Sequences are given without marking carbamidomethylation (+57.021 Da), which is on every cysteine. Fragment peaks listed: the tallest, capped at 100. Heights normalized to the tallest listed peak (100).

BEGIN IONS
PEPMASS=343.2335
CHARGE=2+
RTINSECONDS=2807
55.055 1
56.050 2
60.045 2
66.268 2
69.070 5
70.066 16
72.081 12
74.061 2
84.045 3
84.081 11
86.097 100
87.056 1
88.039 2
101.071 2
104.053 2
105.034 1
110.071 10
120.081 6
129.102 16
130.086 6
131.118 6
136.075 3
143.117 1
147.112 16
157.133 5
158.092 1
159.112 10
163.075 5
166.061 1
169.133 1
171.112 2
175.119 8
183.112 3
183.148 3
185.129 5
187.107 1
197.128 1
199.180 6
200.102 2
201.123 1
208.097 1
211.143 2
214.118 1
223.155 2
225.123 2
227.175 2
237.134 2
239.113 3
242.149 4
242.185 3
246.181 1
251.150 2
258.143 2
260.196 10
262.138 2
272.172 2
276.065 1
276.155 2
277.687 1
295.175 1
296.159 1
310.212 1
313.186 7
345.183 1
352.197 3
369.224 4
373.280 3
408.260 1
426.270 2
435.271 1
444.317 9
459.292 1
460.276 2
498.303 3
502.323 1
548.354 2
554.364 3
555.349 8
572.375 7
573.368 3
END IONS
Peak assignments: 84.081 [immonium K-NH3], 86.097 [immonium L/I], 129.102 [y1-H2O], 130.086 [y1-NH3], 143.117 [a2], 147.112 [y1], 157.133 [internal AL-CO], 171.112 [b2], 185.129 [internal AL], 199.180 [internal LL-CO], 200.102 [internal GAA], 227.175 [internal LL], 242.149 [b3], 242.185 [y2-H2O], 260.196 [y2], 295.175 [b4-H2O], 313.186 [b4], 373.280 [y3], 408.260 [b5-H2O], 426.270 [b5], 444.317 [y4], 555.349 [y6-NH3], 572.375 [y6]
Rank 1: LGAALLK (secure)
PTMs: none | Calculated monoisotopic mass: 684.4534 Da | Error: -1.4 ppm | Intensity explained: 58% | Bond coverage: 6 of 6 | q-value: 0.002 | From protein: Ubiquitin conjugation factor E4 A (Ube4a, E9Q735) | Residues: 438-444 | Order taken from the database: none

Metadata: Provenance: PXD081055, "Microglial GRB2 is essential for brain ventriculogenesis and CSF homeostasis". The analysed material came from Mus musculus. The sample: material: whole brain; genotype: microglia-specific Grb2 knockout (Cx3cr1-Cre Grb2 fl/fl); health: hydrocephalus. The digestion used trypsin. Peptides were fragmented with HCD and the spectra were recorded on Q Exactive Plus.